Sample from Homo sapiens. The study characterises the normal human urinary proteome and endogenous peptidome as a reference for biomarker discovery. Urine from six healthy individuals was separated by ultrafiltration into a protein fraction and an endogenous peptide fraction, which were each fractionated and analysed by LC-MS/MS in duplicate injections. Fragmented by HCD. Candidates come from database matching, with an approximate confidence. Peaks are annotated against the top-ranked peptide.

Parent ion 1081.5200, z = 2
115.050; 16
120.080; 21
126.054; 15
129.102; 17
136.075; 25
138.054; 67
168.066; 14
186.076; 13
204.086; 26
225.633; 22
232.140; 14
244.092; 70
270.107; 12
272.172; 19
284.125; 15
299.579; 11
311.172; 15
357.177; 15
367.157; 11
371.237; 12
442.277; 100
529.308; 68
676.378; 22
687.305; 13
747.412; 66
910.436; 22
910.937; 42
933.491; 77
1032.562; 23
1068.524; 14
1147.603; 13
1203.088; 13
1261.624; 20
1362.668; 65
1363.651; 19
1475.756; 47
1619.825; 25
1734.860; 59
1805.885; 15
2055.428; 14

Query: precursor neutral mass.
2161.025 Da = 2 × (m/z − 1.00728).

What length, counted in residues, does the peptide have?
It has 21 residues.

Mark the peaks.
232.14 = y2+ +GR, 442.28 = y4+ +PL, 529.31 = y5+ +S, 676.38 = y6+ +F, 747.41 = y7+ +A, 933.49 = y8+ +W, 1032.56 = y9+ +V, 1147.60 = y10+ +D, 1261.62 = y11+ +N, 1362.67 = y12+ +T, 1475.76 = y13+ +L, 1619.83 = y15+ +GS, 1734.86 = y16+ +D, 1805.89 = y17+ +A, 115.05 = b2+ +GG, 244.09 = b3+ +E, 357.18 = b4+ +L, 687.31 = b8+, 120.08 = immonium F

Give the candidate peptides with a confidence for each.
GGELADGSLTNDVWAFSPLGR
Probability: 90%
Other candidates: none close

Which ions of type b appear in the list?
b2, b3, b4 and b8.